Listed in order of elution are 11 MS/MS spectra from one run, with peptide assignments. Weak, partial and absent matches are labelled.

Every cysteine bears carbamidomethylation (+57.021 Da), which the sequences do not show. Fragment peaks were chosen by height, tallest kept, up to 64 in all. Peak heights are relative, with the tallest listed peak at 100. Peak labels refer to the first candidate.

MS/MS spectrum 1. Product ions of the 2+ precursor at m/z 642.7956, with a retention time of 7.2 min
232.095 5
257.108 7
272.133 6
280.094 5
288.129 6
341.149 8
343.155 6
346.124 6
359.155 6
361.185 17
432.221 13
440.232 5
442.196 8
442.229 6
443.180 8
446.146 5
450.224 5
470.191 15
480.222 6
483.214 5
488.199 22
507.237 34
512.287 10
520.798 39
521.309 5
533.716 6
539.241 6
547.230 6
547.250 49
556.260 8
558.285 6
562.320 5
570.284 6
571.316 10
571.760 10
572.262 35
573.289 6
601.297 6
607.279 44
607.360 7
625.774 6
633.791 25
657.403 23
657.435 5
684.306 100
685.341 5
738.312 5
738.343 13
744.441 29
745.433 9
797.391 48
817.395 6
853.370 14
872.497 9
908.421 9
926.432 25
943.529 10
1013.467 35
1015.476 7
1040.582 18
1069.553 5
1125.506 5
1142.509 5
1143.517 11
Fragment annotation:
y3: 361.185
y4: 432.221
y5: 547.250
y6: 684.306
y7: 797.391
y8: 926.432
y9: 1013.467
y9++: 507.237
y10: 1142.509
y10++: 571.760
y11++: 607.279
b4: 359.155
b5: 488.199
b7: 738.343
b8: 853.370
y2-H2O: 272.133
y8-H2O: 908.421
b4-H2O: 341.149
b5-H2O: 470.191
p-H2O++: 633.791
int ESE: 346.124
Peptide matches:
  AAESELHDAADR 0.99
Molecular formula: C51H81N17O22 | Share of listed intensity explained: 56% | Bond coverage: 9 of 11 | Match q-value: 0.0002

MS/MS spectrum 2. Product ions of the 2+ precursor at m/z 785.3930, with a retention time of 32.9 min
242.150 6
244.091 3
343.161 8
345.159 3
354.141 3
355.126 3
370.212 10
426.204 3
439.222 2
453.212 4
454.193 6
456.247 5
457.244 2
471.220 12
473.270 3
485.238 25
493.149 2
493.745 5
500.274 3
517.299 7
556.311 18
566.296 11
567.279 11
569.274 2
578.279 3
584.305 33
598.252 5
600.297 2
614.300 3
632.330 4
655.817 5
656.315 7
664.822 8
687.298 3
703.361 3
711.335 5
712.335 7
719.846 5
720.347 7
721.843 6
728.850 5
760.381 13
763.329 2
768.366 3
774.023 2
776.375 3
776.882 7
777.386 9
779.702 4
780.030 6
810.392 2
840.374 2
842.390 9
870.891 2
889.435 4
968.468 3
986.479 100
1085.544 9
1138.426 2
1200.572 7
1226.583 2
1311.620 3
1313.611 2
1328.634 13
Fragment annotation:
y4: 517.299
y5: 632.330
y6: 703.361
y7: 760.381
y8: 889.435
y9: 986.479
y9++: 493.745
y10: 1085.544
y11: 1200.572
y12: 1328.634
y12++: 664.822
y13++: 728.850
b2: 242.150
b3: 370.212
b4: 485.238
b5: 584.305
b7: 810.392
y4-NH3: 500.274
y9-H2O: 968.468
y12-NH3: 1311.620
y12-H2O++: 655.817
y12-NH3++: 656.315
y13-H2O++: 719.846
y13-NH3++: 720.347
b5-H2O: 566.296
b5-NH3: 567.279
a4: 457.244
a5: 556.311
p-H2O++: 776.375
p-NH3++: 776.882
int QD: 244.091
int QDV: 343.161
int QQDV: 471.220
int PEGADQ: 598.252
p-NH3++ isotope: 777.386
Peptide matches:
  IQQDVPEGADQIEK 0.99
Molecular formula: C66H108N18O26 | Share of listed intensity explained: 79% | Bond coverage: 10 of 13 | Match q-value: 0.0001

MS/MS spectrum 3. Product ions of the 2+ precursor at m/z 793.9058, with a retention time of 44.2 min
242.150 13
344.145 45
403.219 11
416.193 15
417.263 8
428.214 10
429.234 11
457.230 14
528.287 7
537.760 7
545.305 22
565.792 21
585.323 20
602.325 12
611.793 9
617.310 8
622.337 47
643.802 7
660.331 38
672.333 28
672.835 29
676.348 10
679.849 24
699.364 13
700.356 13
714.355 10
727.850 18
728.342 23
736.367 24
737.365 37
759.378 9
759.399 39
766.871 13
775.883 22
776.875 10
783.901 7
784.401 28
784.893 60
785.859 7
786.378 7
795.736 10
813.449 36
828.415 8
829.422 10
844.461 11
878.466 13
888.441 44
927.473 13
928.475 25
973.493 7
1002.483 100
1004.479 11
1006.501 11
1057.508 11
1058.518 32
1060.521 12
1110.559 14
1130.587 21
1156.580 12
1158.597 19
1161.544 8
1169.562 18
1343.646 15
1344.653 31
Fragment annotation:
y4: 545.305
y5: 660.331
y6: 759.399
y7: 888.441
y8: 1002.483
y9: 1130.587
y9++: 565.792
y10++: 622.337
y11++: 679.849
y12++: 737.365
b3: 344.145
b4: 457.230
b5: 585.323
b6: 699.364
b7: 828.415
b8: 927.473
a4: 429.234
p-H2O++: 784.893
int LQ: 242.150
Peptide matches:
  IDDLKNEVDELQR 0.99
Molecular formula: C66H111N19O26 | Share of listed intensity explained: 47% | Bond coverage: 9 of 12 | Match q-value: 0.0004

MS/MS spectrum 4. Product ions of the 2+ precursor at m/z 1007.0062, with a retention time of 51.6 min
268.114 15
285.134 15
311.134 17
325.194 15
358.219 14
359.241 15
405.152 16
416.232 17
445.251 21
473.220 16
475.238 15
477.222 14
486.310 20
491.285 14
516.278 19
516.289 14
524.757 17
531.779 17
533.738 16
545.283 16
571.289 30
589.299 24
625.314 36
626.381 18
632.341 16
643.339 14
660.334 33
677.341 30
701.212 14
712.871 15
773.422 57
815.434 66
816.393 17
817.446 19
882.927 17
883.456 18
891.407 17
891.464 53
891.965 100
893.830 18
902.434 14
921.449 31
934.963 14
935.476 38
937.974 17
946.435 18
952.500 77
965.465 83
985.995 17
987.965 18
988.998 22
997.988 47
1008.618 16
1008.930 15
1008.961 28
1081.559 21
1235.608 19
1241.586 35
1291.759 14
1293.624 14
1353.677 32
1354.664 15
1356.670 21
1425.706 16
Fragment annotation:
y3: 359.241
y7: 815.434
y8: 952.500
y11: 1353.677
y11++: 677.341
y12++: 712.871
y15++: 891.464
y16++: 934.963
b6: 589.299
b7: 660.334
b8: 773.422
y8-NH3: 935.476
y9-H2O++: 531.779
b4-H2O: 311.134
b6-H2O: 571.289
a7: 632.341
p-H2O++: 997.988
int AICQ: 473.220
y15++ isotope: 891.965
Peptide matches:
  GSSPFLAICQHNNVELAR 0.90
Molecular formula: C86H137N27O27S | Share of listed intensity explained: 44% | Bond coverage: 8 of 17 | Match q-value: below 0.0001

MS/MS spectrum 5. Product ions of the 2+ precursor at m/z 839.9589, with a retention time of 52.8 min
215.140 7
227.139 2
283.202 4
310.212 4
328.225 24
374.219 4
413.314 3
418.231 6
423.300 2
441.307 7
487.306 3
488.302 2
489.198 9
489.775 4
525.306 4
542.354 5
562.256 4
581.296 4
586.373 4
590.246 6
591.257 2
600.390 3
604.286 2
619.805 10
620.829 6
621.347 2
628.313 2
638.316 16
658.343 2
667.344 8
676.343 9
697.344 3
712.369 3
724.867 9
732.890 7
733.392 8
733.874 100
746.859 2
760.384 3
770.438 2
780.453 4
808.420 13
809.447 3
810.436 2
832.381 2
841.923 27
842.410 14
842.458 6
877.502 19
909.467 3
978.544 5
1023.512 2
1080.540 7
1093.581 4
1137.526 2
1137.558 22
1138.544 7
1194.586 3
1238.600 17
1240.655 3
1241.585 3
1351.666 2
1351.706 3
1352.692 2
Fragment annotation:
y5: 638.316
y9: 1023.512
y10: 1080.540
y11: 1137.558
y12: 1238.600
y12++: 619.805
y13: 1351.706
y13++: 676.343
y14++: 732.890
b2: 215.140
b3: 328.225
b4: 441.307
b5: 542.354
y13-H2O++: 667.344
b3-H2O: 310.212
b4-H2O: 423.300
y14++ isotope: 733.392
Peptide matches:
  TLLLTGGATVNSTQFR 0.70

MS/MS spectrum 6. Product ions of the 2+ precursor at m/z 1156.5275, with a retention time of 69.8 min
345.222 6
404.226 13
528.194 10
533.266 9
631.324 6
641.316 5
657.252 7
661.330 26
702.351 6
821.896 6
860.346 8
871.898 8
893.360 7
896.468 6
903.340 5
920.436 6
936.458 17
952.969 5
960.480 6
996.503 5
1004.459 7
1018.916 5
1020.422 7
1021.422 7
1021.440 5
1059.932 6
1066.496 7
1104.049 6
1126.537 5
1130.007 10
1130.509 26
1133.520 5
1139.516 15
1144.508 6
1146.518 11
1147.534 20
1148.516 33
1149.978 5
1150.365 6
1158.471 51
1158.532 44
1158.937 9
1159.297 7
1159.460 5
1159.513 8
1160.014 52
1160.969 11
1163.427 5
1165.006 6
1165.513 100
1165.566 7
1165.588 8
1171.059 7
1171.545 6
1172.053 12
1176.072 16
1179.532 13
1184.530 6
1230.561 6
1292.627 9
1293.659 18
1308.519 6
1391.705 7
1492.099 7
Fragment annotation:
y3: 404.226
y4: 533.266
y5: 661.330
y7: 936.458
y9: 1179.532
y10: 1292.627
y11: 1391.705
y15++: 920.436
b9: 1020.422
b10: 1133.520
b8-H2O: 903.340
p-H2O++: 1147.534
b9 isotope: 1021.422
Peptide matches:
  ELDDGYNNVINEFQQEQTR 0.90
Molecular formula: C97H146N28O38 | Share of listed intensity explained: 18% | Bond coverage: 8 of 18 | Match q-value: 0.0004

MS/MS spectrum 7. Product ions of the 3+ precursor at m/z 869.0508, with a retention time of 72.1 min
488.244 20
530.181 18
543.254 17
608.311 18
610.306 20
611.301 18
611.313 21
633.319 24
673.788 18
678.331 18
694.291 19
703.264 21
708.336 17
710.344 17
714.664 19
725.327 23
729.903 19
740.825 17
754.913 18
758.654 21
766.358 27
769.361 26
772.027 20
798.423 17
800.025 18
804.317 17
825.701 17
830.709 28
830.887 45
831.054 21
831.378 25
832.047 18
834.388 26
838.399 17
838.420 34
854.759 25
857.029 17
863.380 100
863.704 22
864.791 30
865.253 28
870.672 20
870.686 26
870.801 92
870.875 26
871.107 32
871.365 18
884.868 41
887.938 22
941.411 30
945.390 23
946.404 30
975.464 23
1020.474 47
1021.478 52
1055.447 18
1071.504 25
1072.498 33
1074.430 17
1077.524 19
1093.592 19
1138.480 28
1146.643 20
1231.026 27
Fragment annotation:
y4: 610.306
y5: 725.327
y6: 838.399
y7: 975.464
y7++: 488.244
y11++: 766.358
y12++: 830.887
y15++: 1020.474
y19+++: 830.709
b6: 703.264
b8: 945.390
b9: 1074.430
b17++: 1055.447
y8-H2O++: 543.254
p-NH3+++: 863.380
Peptide matches:
  DGEYTHEIENWQQHIDNYWK 0.90
Molecular formula: C117H157N31O38 | Share of listed intensity explained: 27% | Bond coverage: 10 of 19 | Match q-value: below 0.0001

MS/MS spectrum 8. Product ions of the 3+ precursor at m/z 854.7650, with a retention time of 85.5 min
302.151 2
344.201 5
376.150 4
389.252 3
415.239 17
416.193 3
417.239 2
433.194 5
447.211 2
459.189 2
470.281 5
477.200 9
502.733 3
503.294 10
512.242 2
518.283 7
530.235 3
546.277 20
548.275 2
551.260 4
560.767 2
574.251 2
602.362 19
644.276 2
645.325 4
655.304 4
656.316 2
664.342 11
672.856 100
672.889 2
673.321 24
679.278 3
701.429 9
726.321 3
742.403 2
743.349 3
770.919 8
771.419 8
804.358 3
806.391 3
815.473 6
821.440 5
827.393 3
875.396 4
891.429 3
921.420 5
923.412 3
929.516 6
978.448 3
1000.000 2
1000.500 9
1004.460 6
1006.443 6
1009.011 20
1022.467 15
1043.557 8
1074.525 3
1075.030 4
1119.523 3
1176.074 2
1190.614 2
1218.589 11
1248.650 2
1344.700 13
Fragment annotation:
y3: 389.252
y4: 503.294
y5: 602.362
y6: 701.429
y7: 815.473
y8: 929.516
y9: 1043.557
y12: 1344.700
y12++: 672.856
y14++: 770.919
y15++: 821.440
y18++: 1009.011
y19++: 1074.525
b3: 344.201
b4: 415.239
b5: 546.277
b7: 806.391
b8: 921.420
b9: 1022.467
b10: 1119.523
b11: 1218.589
y12-NH3++: 664.342
y18-H2O++: 1000.000
y18-NH3++: 1000.500
b9-H2O: 1004.460
a5: 518.283
int PGF: 302.151
int PYD: 376.150
int PGFN: 416.193
int IMAM: 447.211
int PYDT: 477.200
int PGFNN: 530.235
int PYDTP: 574.251
int PGFNNN: 644.276
int PYDTPV: 673.321
y14++ isotope: 771.419
y19++ isotope: 1075.030
Peptide matches:
  VIMAMPYDTPVPGFNNNVVNTLR 0.99
Molecular formula: C114H180N30O33S2 | Share of listed intensity explained: 83% | Bond coverage: 15 of 22 | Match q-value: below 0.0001

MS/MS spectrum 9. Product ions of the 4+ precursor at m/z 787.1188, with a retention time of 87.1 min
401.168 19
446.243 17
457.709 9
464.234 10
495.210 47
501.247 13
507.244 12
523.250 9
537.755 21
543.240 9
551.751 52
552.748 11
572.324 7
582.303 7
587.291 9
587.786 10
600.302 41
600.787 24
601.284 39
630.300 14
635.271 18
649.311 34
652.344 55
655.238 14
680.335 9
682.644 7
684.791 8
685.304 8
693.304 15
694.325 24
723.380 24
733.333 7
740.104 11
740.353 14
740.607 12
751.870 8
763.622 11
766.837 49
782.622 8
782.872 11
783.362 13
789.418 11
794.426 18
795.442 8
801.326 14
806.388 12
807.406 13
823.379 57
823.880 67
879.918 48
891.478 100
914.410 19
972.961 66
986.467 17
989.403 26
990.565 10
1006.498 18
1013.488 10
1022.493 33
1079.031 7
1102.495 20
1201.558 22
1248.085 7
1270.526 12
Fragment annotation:
y3: 464.234
y5: 693.304
y6: 806.388
y12++: 766.837
y13++: 823.379
y14++: 879.918
y15++: 972.961
y16++: 1022.493
y17++: 1079.031
y24+++: 986.467
y24++++: 740.104
b9: 989.403
b9++: 495.210
b10: 1102.495
b10++: 551.751
b11: 1201.558
b11++: 601.284
b12++: 694.325
b14++: 807.406
y16-H2O++: 1013.488
b10-NH3++: 543.240
p-H2O++++: 782.622
p-NH3++++: 782.872
y24++++ isotope: 740.353
y24++++ 2nd isotope: 740.607
y13++ isotope: 823.880
Peptide matches:
  STPGHHDQEIVWILCNDVTHLNDWMK 0.90
Molecular formula: C138H205N39O42S2 | Share of listed intensity explained: 51% | Bond coverage: 10 of 25 | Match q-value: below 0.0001
Likely interfering peptide: AGSVWVNTYDNFDPAAPFGGFK/3 at m/z 787.37, with b5 501.247, y6 652.344, y7 723.380, y8 794.426, y9 891.478, y10 1006.498

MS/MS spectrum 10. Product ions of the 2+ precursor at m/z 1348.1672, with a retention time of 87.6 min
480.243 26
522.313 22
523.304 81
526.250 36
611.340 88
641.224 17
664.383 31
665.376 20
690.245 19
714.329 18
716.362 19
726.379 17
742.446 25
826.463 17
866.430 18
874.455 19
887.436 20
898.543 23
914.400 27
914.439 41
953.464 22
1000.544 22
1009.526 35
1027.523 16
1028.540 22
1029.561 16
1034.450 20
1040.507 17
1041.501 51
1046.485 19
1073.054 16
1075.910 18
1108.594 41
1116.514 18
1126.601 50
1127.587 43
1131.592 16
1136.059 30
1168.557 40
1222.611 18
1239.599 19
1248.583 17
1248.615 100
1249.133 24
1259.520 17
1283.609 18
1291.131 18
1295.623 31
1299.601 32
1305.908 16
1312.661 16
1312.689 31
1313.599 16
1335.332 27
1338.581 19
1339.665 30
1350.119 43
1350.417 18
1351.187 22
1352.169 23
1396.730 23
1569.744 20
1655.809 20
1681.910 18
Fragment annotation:
y4: 522.313
y6: 664.383
y8: 866.430
y9: 953.464
y10: 1040.507
y11: 1168.557
y12: 1299.601
y15: 1569.744
b6: 611.340
b7: 726.379
b9: 914.439
b10: 1027.523
b11: 1126.601
b14: 1396.730
b16: 1655.809
y24-NH3++: 1239.599
b5-H2O: 480.243
b10-H2O: 1009.526
b11-H2O: 1108.594
p-NH3++: 1339.665
int PEAID: 526.250
Peptide matches:
  LSPEAIDSTIVGNVMQSSSDAAYIAR 0.90
Molecular formula: C114H187N31O42S | Share of listed intensity explained: 37% | Bond coverage: 12 of 25 | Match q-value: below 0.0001

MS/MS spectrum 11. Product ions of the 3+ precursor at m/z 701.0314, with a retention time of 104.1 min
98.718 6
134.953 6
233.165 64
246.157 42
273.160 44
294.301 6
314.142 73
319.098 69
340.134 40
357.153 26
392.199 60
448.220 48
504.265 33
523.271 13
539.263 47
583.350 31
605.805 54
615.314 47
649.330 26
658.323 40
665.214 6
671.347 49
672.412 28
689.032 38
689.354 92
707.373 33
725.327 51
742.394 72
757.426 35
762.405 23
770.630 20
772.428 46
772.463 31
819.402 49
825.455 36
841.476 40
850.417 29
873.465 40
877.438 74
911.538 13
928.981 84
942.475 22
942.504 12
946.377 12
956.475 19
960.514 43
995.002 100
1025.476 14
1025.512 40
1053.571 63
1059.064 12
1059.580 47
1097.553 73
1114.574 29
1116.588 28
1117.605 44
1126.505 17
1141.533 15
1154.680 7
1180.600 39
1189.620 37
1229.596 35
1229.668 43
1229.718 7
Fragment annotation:
y2: 246.157
y4: 448.220
y7: 689.354
y9: 873.465
y10: 960.514
y11: 1059.580
y12: 1116.588
y13: 1229.668
y18++: 928.981
b3: 392.199
b12++: 671.347
y6-NH3: 615.314
y8-H2O: 742.394
y10-H2O: 942.504
b11-H2O++: 605.805
Peptide matches:
  IMFIDDHIGVSIAGLASDAR 0.99
Molecular formula: C92H149N25O29S | Share of listed intensity explained: 31% | Bond coverage: 11 of 19 | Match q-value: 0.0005

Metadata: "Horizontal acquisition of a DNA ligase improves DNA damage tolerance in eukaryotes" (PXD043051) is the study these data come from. Biological source: Adineta vaga. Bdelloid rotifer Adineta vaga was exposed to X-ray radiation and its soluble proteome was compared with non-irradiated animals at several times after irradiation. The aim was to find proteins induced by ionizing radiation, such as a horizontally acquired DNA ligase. The digest was prepared with trypsin. The mass spectrometer used for acquisition was timsTOF Pro.